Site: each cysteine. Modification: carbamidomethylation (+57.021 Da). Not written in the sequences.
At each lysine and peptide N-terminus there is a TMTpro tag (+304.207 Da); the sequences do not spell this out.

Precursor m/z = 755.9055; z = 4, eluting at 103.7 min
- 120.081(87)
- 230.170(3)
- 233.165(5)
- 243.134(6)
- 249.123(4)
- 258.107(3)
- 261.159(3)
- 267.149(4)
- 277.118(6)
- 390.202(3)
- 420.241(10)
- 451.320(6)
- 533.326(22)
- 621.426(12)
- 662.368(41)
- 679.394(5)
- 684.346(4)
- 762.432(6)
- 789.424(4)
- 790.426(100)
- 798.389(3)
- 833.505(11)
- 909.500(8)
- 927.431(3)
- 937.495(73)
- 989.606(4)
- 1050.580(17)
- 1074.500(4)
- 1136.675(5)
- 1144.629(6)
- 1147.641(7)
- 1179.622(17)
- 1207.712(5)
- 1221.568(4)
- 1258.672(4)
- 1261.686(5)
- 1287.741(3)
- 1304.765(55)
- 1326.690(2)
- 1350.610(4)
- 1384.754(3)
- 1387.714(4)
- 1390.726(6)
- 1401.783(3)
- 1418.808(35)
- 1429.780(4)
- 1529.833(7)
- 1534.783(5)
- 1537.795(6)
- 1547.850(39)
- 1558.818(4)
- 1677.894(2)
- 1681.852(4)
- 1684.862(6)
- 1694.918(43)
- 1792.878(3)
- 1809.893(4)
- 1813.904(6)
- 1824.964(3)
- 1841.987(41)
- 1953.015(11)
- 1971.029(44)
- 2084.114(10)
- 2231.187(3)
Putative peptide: DIEQFIEFFENPAFRPDGLK - high
Theoretical neutral mass: 3019.5941 Da | Error: -0.4 ppm | Matched intensity: 88% | Bond coverage: 17 of 19 | Observed mass: 3019.593 Da | Order not fixed by the main ion series: P16-D17, G18-L19
Explained peaks:
immonium F	120.081
internal-FI-CO	233.165
internal-IE	243.134
internal-EF-CO	249.123
internal-EQ	258.107
internal-FI	261.159
internal-EF	277.118
internal-FIE	390.202
b1	420.241
y1	451.320
b2	533.326
y3	621.426
b3	662.368
internal-PAFRPD	684.346
a4	762.432
b4	790.426
y5	833.505
a5	909.500
b5	937.495
y6	989.606
b6	1050.580
y7	1136.675
b7	1179.622
y8	1207.712
y9-NH3	1287.741
y9	1304.765
b8	1326.690
y10-NH3	1401.783
y10	1418.808
y11-H2O	1529.833
y11	1547.850
y12-NH3	1677.894
y12	1694.918
b12	1813.904
y13-NH3	1824.964
y13	1841.987
y14-H2O	1953.015
y14	1971.029
y15	2084.114
y16	2231.187

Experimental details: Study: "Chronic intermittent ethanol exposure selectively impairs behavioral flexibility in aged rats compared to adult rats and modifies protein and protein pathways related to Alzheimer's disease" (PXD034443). The sample is from Rattus norvegicus. Sample details: material: hippocampus; time: aged (70 weeks old at start); tmt mix: ethanol gavage and water gavage rats; fraction: 9. Digest: trypsin. Acquisition instrument: Q Exactive HF.